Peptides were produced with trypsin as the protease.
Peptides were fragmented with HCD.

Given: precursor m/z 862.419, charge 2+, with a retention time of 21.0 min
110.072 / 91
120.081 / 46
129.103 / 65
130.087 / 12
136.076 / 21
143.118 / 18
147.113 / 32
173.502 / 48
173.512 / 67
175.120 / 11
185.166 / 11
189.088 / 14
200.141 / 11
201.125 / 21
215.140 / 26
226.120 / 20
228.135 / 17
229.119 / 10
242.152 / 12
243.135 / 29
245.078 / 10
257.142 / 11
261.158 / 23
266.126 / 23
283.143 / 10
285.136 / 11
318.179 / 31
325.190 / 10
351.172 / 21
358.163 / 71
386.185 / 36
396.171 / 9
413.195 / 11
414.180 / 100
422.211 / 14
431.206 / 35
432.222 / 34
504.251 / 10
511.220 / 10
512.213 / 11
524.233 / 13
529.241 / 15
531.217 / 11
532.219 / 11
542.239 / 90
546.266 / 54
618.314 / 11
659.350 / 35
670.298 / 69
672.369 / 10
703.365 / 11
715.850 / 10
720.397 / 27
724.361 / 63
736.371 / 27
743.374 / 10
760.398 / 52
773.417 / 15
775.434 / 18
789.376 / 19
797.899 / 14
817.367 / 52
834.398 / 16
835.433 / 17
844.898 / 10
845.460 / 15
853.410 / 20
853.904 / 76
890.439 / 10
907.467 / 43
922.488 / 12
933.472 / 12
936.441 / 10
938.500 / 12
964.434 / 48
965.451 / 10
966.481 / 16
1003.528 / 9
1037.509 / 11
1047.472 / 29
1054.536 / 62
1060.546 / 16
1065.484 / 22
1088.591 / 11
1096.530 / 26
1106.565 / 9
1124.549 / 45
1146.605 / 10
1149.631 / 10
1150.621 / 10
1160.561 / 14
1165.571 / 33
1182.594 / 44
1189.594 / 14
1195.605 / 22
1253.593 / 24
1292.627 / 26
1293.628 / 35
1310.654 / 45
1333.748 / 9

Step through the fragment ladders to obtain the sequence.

The neutral mass calculated from the precursor m/z 862.419 and charge 2+ is 1722.823 Da.

y series, reading in from the C-terminus, initial value water plus a proton (19.018):
y1 147.113: +128.095 = K
y2 261.158: +114.045 = N
y3 318.179: +57.021 = G
y4 432.222: +114.043 = N
y5 546.266: +114.044 = N
y6 659.350: +113.084 = L/I
y7 760.398: +101.048 = T
y8 907.467: +147.069 = F
y9 1054.536: +147.069 = F
y10 1182.594: +128.058 = Q
y11 1310.654: +128.060 = Q
Between the last y ion and the whole peptide (MH+): 413.18 = a gap (residues unknown)

b series, read from the N-terminus, beginning at a proton (1.007):
b ion 414.180: +413.173 = a gap (residues unknown)
b ion 542.239: +128.059 = Q
b ion 670.298: +128.059 = Q
b ion 817.367: +147.069 = F
b ion 964.434: +147.067 = F
b ion 1065.484: +101.050 = T

That gives <gap 413.173>QQFFTLNNGNK; these steps do not settle the rest. Any L could be I.

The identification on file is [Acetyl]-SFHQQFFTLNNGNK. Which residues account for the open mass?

Gap 413.173 -> [Acetyl]-SFH (413.170)
Whole peptide: calculated 1722.811 Da, measured 1722.823.

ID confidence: 99%
Identified fragments: immonium H at 110.072; immonium F at 120.081; y1-H2O at 129.103; y1-NH3 at 130.087; y1 at 147.113; internal LN-CO at 200.141; internal TL at 215.140; internal LN at 228.135; internal FH-CO at 257.142; y2 at 261.158; internal HQ at 266.126; internal FH at 285.136; y3 at 318.179; a3 at 386.185; b3-H2O at 396.171; internal FHQ at 413.195; b3 at 414.180; y4 at 432.222; b4-H2O at 524.233; y5-NH3 at 529.241; b4 at 542.239; y5 at 546.266; y6 at 659.350; b5 at 670.298; y12-NH3^2 at 715.850; y12^2 at 724.361; y7-NH3 at 743.374; y7 at 760.398; y13-NH3^2 at 789.376; y13^2 at 797.899; b6 at 817.367; parent-H2O^2 at 853.410; parent-NH3^2 at 853.904; y8-NH3 at 890.439; y8 at 907.467; a7 at 936.441; b7 at 964.434; y9-NH3 at 1037.509; b8-H2O at 1047.472; y9 at 1054.536; b8 at 1065.484; b9-H2O at 1160.561; y10-NH3 at 1165.571; y10 at 1182.594; y11-NH3 at 1293.628; y11 at 1310.654